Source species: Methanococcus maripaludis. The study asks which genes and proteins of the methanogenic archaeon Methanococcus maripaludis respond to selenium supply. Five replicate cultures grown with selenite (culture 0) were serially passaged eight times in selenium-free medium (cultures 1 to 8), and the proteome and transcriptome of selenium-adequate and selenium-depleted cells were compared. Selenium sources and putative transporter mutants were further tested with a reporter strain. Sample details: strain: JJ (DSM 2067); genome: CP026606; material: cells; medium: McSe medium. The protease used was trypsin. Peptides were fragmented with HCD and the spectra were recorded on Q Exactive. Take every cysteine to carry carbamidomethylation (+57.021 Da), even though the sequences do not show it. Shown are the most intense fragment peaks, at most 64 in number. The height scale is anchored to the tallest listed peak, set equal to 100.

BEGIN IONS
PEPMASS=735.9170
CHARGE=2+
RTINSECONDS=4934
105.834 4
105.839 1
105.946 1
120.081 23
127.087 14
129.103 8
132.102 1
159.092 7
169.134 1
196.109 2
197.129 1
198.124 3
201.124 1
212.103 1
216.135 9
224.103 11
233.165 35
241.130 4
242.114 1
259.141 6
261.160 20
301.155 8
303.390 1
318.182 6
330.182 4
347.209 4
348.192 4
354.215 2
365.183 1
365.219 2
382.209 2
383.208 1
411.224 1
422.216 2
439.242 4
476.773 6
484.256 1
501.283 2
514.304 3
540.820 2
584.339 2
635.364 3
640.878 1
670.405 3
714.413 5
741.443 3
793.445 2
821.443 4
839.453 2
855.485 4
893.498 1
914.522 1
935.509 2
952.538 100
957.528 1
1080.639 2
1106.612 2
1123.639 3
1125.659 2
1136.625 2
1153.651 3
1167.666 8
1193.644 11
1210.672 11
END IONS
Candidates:
1. FLSK[Carbamyl]PNARPVWL [0.90]
Modified residues: carbamylation on K4 | Calculated mass: 1469.8143 Da | Explained intensity: 72%
Assigned peaks: 120.081: Imm-F; 132.102: y1+; 159.092: Imm-W; 169.134: internal PV-CO; 197.129: internal PV; 201.124: internal LS; 212.103: internal PN; 233.165: a2+; 241.130: internal SK[Carbamyl]-H2O; 259.141: internal SK[Carbamyl]; 261.160: b2+; 318.182: y2+; 330.182: b3-H2O+; 348.192: b3+; 383.208: internal PVW; 439.242: internal PNAR; 476.773: y8++; 501.283: b4-H2O+; 514.304: y4+; 635.364: internal PNARPV; 670.405: y5+; 741.443: y6+; 855.485: y7+; 935.509: y8-NH3+; 952.538: y8+; 957.528: b8+; 1106.612: y9-NH3+; 1123.639: y9+; 1125.659: a10+; 1136.625: b10-NH3+; 1153.651: b10+; 1193.644: y10-NH3+; 1210.672: y10+